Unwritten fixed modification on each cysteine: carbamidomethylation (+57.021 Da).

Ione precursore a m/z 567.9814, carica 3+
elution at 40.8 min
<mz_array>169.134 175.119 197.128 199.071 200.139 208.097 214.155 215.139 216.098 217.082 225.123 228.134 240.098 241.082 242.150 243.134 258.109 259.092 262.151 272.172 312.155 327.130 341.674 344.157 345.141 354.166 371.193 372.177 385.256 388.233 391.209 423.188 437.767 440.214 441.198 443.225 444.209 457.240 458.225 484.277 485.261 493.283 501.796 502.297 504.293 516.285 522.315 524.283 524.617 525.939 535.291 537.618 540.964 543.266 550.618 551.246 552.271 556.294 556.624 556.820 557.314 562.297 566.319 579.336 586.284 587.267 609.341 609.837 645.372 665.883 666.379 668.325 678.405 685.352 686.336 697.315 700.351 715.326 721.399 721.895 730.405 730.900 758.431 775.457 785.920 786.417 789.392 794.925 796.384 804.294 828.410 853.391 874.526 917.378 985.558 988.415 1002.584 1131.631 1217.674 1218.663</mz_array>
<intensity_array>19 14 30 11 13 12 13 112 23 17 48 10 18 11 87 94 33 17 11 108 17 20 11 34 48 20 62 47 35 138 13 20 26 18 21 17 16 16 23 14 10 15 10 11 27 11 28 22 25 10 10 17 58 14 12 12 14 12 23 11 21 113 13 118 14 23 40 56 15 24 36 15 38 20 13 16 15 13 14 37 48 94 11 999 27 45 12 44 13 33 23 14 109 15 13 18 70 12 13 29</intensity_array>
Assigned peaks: int VP-CO 169.134, y1 175.119, int VP 197.128, int SQ[+0.9840]-H2O 199.071, int QV-CO 200.139, a2 214.155, int EL-CO 215.139, int SQ[+0.9840] 217.082, b2-NH3 225.123, int QV 228.134, int QE-H2O 240.098, b2 242.150, int EL 243.134, int QE 258.109, y2 272.172, int SQ[+0.9840]Q-H2O 327.130, int SQ[+0.9840]Q 345.141, b3-NH3 354.166, b3 371.193, y3 385.256, y7²⁺ 388.233, int PVGH 391.209, y8²⁺ 437.767, int SQ[+0.9840]QV 444.209, int QELS 458.225, b4 484.277, y9-NH3²⁺ 493.283, y9²⁺ 501.796, y9²⁺ 13C 502.297, int PVGHI 504.293, y4 522.315, y10²⁺ 566.319, y5 579.336, y11²⁺ 609.837, y12²⁺ 666.379, y6 678.405, b6 700.351, y13-H2O²⁺ 721.895, y13²⁺ 730.900, y7-NH3 758.431, y7 775.457, y14-H2O²⁺ 785.920, y14-NH3²⁺ 786.417, y14²⁺ 794.925, b7 828.410, y8 874.526, y9-NH3 985.558, y9 1002.584, y10 1131.631, y11 1218.663
Best hit: IQELSQ[+0.9840]QVPVGHIPR
Certainty: probable
Modified residues: deamidation on Q6
Formula: C75H124N22O23
Calculated mass: 1700.9210 Da
Precursor mass error: +0.8 ppm
Intensity explained: 74%
Protein match: DNA replication licensing factor MCM7 (MCM7, P38132)
Protein's organism: Saccharomyces cerevisiae
Measured neutral mass: 1700.922 Da
Order taken from the database: none

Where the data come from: The sample was prepared from Saccharomyces cerevisiae. Experimental condition: run type: fraction series; material: purified MCM2-7 double hexamer-Sld3/Sld7 protein complex; treatment: BS3 crosslinking; dose: 5 mM BS3; extract: tryptic peptides, size exclusion enriched crosslinked peptides; fraction: SEC fraction 9. Peptides were generated by digestion with trypsin. The instrument in this experiment was Orbitrap Fusion Lumos.